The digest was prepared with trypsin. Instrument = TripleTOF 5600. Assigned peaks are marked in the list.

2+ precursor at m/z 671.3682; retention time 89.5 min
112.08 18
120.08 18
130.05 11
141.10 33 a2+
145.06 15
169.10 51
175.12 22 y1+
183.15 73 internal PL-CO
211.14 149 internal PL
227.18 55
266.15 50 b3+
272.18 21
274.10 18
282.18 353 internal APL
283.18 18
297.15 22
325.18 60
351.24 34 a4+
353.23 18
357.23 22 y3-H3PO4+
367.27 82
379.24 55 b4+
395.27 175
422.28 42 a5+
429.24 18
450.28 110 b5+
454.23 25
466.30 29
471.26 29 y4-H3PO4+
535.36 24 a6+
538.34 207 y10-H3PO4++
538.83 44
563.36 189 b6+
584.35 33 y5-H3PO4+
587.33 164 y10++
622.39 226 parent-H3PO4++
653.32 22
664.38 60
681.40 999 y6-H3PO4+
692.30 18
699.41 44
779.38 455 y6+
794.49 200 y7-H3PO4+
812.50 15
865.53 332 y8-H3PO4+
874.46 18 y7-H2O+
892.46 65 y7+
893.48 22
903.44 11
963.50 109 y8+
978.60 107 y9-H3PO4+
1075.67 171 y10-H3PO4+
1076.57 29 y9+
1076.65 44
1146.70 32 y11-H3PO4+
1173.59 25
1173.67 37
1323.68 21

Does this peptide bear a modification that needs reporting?
Reportable modification: yes; phosphorylation on S11.

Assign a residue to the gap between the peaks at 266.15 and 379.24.
Gap of 113.09 observed, consistent with residue mass 113.08 for leucine or isoleucine (L/I).

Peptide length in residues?
12 amino acid residues.

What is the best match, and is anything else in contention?
1. PAPLAIPINLS(+79.97)R (0.99)

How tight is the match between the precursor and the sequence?
Taking 671.3681 as the calculated m/z, the error equals +0.1 ppm.

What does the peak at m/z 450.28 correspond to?
The ion b5+ gives the peak at m/z 450.28; it corresponds to the first 5 residues (PAPLA), charge 1+.

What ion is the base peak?
Ion: y6-H3PO4+. m/z: 681.40. Corresponds to the last 6 residues (PINLSR), charge 1+ after loss of phosphoric acid.

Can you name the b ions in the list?
b3, b4, b5 and b6.